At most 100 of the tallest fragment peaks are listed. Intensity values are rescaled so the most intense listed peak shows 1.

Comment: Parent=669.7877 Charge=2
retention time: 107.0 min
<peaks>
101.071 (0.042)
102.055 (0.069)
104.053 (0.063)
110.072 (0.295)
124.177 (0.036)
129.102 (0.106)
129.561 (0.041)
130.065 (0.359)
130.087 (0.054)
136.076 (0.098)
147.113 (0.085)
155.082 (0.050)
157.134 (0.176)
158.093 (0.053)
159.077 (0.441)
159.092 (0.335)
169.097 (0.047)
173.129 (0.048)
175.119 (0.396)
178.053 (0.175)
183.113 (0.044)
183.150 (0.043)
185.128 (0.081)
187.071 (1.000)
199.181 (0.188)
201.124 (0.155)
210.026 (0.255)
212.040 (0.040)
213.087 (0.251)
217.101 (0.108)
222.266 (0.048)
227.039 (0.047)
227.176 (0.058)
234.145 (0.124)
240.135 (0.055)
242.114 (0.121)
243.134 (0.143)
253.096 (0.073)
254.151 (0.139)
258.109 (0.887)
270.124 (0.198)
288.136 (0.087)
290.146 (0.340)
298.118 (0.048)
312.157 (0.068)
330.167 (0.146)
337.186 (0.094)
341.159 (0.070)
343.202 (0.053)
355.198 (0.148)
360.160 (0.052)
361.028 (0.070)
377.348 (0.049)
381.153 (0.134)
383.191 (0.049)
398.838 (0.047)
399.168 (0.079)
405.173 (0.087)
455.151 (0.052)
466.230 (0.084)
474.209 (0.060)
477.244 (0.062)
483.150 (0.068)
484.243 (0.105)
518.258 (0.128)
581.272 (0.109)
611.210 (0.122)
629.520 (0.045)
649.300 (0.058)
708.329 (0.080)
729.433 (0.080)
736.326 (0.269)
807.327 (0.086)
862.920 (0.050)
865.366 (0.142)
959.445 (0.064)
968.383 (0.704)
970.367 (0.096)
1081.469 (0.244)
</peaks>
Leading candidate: DAALCESMLDDR
Match confidence: 99%
Chemical formula: C52H87N15O22S2 | Error: +1.3 ppm | Protein match: Uncharacterized protein (LtaPh_2706400, A0A640KK59) | Protein positions: 414-425 | Precursor neutral mass: 1337.561 Da
Fragment annotation: 102.055 = immonium E | 104.053 = immonium M | 157.134 = AL-CO internal | 158.093 = y1-NH3 | 159.077 = a2 | 175.119 = y1 | 185.128 = AL internal | 187.071 = b2 | 217.101 = LC internal | 258.109 = b3 | 288.136 = ALC internal | 290.146 = y2 | 360.160 = MLD internal | 405.173 = y3 | 518.258 = y4 | 649.300 = y5 | 736.326 = y6 | 865.366 = y7 | 968.383 = y8 | 1081.469 = y9

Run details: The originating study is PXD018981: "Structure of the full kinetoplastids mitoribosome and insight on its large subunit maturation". Species listed for the study: Leishmania tarentolae and Trypanosoma cruzi cruzi. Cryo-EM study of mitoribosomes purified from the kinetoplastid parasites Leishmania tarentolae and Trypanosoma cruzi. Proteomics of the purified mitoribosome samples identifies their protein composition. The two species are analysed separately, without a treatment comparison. Digestion of the proteins employed trypsin. Measurements were performed with Q Exactive as the instrument.